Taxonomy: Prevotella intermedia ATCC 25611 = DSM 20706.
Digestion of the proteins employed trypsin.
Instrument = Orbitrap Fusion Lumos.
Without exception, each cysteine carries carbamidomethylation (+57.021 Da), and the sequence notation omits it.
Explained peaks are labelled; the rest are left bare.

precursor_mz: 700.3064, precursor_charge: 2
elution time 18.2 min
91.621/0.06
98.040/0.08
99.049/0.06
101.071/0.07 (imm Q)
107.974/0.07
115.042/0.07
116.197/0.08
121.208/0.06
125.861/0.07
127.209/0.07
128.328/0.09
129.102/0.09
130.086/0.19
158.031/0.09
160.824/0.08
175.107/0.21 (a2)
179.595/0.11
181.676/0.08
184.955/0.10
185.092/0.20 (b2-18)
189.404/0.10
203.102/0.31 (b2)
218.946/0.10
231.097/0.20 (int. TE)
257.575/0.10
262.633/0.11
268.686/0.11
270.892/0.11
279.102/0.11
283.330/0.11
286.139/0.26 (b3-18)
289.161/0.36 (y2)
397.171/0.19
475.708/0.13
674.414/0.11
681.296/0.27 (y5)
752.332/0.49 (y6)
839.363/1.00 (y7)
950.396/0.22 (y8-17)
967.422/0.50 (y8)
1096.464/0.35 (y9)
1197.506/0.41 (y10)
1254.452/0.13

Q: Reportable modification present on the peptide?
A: No, nothing to report.

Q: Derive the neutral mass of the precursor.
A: The neutral mass is 1398.598 Da, from (m/z − 1.00728) × 2.

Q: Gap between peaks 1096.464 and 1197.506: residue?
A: The gap comes to 101.042. The residue that fits is threonine (T), residue mass 101.048.

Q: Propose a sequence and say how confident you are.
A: TTTEQSANYDNR
Confidence: 99%

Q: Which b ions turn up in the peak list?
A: b2.

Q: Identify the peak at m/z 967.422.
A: m/z 967.422: y8, the last 8 residues (QSANYDNR), charge 1+.

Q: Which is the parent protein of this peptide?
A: TonB-dependent receptor (CTM50_11335, A0A2D3NDY6), residues 387 to 398 (shared; other genes: 3).

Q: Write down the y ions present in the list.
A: y2, y5, y6, y7, y8, y9 and y10.